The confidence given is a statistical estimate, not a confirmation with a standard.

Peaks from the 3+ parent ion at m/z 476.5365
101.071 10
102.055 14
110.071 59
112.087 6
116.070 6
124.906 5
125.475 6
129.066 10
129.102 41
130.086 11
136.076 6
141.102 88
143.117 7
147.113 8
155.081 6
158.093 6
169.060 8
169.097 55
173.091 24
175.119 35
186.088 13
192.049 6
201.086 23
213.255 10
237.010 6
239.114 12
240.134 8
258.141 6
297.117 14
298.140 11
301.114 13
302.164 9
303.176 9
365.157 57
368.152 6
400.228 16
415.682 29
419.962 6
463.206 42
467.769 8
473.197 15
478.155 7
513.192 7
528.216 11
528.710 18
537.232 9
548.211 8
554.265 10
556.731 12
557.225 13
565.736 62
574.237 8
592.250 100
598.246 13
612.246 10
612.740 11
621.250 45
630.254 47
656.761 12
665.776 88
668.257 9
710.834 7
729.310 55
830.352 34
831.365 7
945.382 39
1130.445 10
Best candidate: PAEGQDTHEC[Carbamidomethyl]QR (very high, 99%)
Modifications: carbamidomethylation on C10; Formula: C55H86N20O23S; Monoisotopic mass: 1426.5895 Da; Precursor error: -1.3 ppm; Backbone bonds with an ion: 11 of 11; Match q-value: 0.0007; Measured neutral mass: 1426.588 Da; Order not fixed by the main ion series: none
Interpreted peaks:
y1 175.119
y2 303.176
y3 463.206
y4 592.250
y5 729.310
y5(2+) 365.157
y6 830.352
y6(2+) 415.682
y7 945.382
y7(2+) 473.197
y8(2+) 537.232
y9(2+) 565.736
y10(2+) 630.254
y11(2+) 665.776
b2 169.097
b3 298.140
b6 598.246
y1-NH3 158.093
y4-H2O 574.237
y8-H2O(2+) 528.216
y8-NH3(2+) 528.710
y9-H2O(2+) 556.731
y9-NH3(2+) 557.225
y10-H2O(2+) 621.250
y11-H2O(2+) 656.761
a2 141.102
internal-AE-CO 173.091
internal-GQ 186.088
internal-AE 201.086
internal-TH 239.114
internal-GQD 301.114
immonium Q 101.071
immonium E 102.055
immonium H 110.071
immonium R-NH3 112.087

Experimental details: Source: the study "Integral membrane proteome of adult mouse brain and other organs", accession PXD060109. The sample material stems from Mus musculus. Sample details: genotype: wild type; material: lung; extract: integral membrane fraction (carbonate-extracted); time: adult. The proteins were cleaved with trypsin.